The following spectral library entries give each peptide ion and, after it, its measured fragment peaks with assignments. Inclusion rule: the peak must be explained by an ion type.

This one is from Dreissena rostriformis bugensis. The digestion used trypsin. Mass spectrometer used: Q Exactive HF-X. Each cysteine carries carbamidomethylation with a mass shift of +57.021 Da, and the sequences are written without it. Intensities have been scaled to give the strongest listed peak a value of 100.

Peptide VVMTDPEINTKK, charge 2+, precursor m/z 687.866
102.055 6 imm(E)
104.053 17 imm(M)
129.102 34 y1-H2O
130.086 7 y1-NH3
147.113 14 y1
171.149 83 a2
199.144 67 b2
203.121 7 internal VM-CO
205.101 7 internal MT-CO
217.082 14 internal TD
227.101 7 internal PE
231.118 5 internal VM
233.096 9 internal MT
330.111 9 internal MTD-H2O
330.185 7 b3
348.122 13 internal MTD
415.240 11 y7++
490.299 17 y4
555.279 7 internal PEINT
579.788 5 y10-H2O++
580.294 7 y10-H2O++ iso1
588.799 12 y10++
603.386 13 y5
629.332 9 y11-H2O++
638.331 7 y11++
683.369 7 internal PEINTK
829.478 100 y7
927.477 7 y8-NH3
944.495 19 y8
1045.554 33 y9
1158.583 8 y10-H2O
1159.589 11 y10-H2O iso1
1176.593 34 y10
Confidence: 99%